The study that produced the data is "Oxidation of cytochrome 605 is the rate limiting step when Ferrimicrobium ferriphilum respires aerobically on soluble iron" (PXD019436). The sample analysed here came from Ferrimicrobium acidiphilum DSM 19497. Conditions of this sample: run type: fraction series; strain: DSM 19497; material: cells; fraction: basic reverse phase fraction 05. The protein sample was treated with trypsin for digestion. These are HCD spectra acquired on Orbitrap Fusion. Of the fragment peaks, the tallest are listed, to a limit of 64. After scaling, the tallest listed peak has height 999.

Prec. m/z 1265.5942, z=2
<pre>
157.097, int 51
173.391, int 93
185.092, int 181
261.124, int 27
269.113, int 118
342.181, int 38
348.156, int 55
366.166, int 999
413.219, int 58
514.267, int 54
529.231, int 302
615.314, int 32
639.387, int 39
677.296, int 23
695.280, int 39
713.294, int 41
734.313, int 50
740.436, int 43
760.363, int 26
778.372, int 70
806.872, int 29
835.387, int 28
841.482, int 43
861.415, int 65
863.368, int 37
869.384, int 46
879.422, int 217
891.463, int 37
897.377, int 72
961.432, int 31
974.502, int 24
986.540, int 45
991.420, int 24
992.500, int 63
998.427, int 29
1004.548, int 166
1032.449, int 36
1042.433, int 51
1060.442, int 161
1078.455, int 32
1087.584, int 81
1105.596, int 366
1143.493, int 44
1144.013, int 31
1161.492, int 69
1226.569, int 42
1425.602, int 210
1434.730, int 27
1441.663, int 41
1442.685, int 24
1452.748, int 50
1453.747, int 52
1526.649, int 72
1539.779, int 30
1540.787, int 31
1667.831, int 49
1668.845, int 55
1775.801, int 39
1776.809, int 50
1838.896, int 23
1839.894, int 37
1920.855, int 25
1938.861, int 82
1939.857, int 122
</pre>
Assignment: LLPPFATTYTPSYSGAGGGYYPSY
Probability correct: 0.99
Chemical formula: C121H164N24O36
Calculated mass: 2529.1740 Da
Bonds covered: 12 of 23
Observed mass: 2529.174 Da
Termini: one end was not made by the enzyme
Stretches of unproven order: L1-A6, P11-Y13, G15-A16, S23-Y24
Fragment assignments:
<pre>
157.097, int 51 internal-PS-CO
173.391, int 93 n/a
185.092, int 181 internal-PS
261.124, int 27 internal-YP
269.113, int 118 y2
342.181, int 38 internal-PPF
348.156, int 55 y3-H2O
366.166, int 999 y3
413.219, int 58 internal-PPFA
514.267, int 54 internal-PPFAT
529.231, int 302 y4
615.314, int 32 internal-PPFATT
639.387, int 39 b6
677.296, int 23 n/a
695.280, int 39 n/a
713.294, int 41 n/a
734.313, int 50 n/a
740.436, int 43 b7
760.363, int 26 n/a
778.372, int 70 n/a
806.872, int 29 n/a
835.387, int 28 n/a
841.482, int 43 b8
861.415, int 65 n/a
863.368, int 37 y8
869.384, int 46 n/a
879.422, int 217 n/a
891.463, int 37 n/a
897.377, int 72 n/a
961.432, int 31 n/a
974.502, int 24 n/a
986.540, int 45 b9-H2O
991.420, int 24 y10
992.500, int 63 n/a
998.427, int 29 n/a
1004.548, int 166 b9
1032.449, int 36 n/a
1042.433, int 51 n/a
1060.442, int 161 y11-H2O
1078.455, int 32 y11
1087.584, int 81 b10-H2O
1105.596, int 366 b10
1143.493, int 44 n/a
1144.013, int 31 n/a
1161.492, int 69 n/a
1226.569, int 42 n/a
1425.602, int 210 y14
1434.730, int 27 b13-H2O
1441.663, int 41 n/a
1442.685, int 24 n/a
1452.748, int 50 b13
1453.747, int 52 b13 isotope
1526.649, int 72 y15
1539.779, int 30 b14
1540.787, int 31 b14 isotope
1667.831, int 49 b16
1668.845, int 55 b16 isotope
1775.801, int 39 n/a
1776.809, int 50 n/a
1838.896, int 23 b19
1839.894, int 37 b19 isotope
1920.855, int 25 n/a
1938.861, int 82 n/a
1939.857, int 122 n/a
</pre>